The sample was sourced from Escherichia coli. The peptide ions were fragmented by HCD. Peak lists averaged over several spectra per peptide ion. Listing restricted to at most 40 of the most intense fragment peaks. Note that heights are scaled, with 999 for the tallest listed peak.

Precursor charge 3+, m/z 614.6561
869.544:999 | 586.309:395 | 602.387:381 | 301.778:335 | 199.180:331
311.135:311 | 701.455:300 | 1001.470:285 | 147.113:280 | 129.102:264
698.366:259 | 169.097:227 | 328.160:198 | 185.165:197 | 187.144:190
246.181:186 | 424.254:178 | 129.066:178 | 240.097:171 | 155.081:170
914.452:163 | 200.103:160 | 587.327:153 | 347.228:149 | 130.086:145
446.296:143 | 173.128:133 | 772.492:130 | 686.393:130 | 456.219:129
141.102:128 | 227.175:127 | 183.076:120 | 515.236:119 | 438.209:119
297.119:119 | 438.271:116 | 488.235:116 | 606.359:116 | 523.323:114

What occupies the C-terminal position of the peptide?
Lysine, written K.

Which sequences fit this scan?
1) QAQQGGQQM[Oxidation]PAVGVVTVK (prob. 99%)

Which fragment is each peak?
  129.102 y1-H2O
  130.086 y1-NH3
  141.102 PA-CO internal
  147.113 y1
  169.097 PA internal
  183.076 b2-NH3
  200.103 b2
  246.181 y2
  311.135 b3-NH3
  328.160 b3
  347.228 y3
  424.254 PAVGV internal
  438.209 b4-H2O
  446.296 y4
  456.219 b4
  523.323 PAVGVV internal
  602.387 y6
  701.455 y7
  772.492 y8
  869.544 y9